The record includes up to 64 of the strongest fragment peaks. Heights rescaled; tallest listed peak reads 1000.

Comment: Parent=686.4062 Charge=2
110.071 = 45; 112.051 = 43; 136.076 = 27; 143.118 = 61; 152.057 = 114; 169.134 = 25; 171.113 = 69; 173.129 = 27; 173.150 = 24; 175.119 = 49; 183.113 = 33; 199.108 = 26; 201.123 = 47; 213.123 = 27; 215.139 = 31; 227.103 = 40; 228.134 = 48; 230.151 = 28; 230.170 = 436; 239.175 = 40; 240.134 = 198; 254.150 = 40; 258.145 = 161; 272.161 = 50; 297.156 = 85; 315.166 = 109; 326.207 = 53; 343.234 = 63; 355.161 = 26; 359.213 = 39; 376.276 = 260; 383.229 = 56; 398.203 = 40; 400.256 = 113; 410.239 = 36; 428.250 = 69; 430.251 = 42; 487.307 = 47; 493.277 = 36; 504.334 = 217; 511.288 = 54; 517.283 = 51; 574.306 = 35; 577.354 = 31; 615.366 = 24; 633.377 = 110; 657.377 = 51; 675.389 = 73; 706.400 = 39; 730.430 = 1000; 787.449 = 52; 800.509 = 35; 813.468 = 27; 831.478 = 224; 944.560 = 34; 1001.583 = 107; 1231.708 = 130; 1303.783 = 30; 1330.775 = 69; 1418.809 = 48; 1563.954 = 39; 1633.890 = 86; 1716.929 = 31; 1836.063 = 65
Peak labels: 143.118 internal-GL-CO; 171.113 internal-GL; 173.129 a2; 183.113 b2-H2O; 199.108 internal-TP; 201.123 b2; 215.139 internal-LT; 227.103 internal-PE; 228.134 internal-GLG; 230.151 a3; 230.170 intact tag; 240.134 b3-H2O; 254.150 internal-GLT-H2O; 258.145 b3; 272.161 internal-GLT; 315.166 internal-SGLG; 355.161 internal-PEQ; 376.276 y1; 400.256 a5; 410.239 b5-H2O; 428.250 b5; 487.307 y2-NH3; 504.334 y2; 615.366 y3-H2O; 633.377 y3; 730.430 y4; 813.468 y5-H2O; 831.478 y5; 944.560 y6; 1001.583 y7
Peptide call: ISGLGLTPEQK[+229.1629]
Match confidence: 99%
Modifications: a TMT 6/10/11-plex tag on K11; Elemental formula: C58[13C]4H107N14[15N]O19; Monoisotopic mass: 1370.7972 Da; Mass error: +0.5 ppm; Cleavages seen: 9 of 10; Precursor neutral mass: 1370.798 Da

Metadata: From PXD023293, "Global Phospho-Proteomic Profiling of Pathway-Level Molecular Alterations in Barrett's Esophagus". Organism: Homo sapiens. Recorded for this sample: material: esophageal biopsy; multiplexed: Barrett's esophagus, paired adjacent normal and non-Barrett's control biopsies. The digesting enzyme was trypsin. Instrument | Q Exactive HF-X. The software merged each recognised isotope cluster into one peak at charge 1.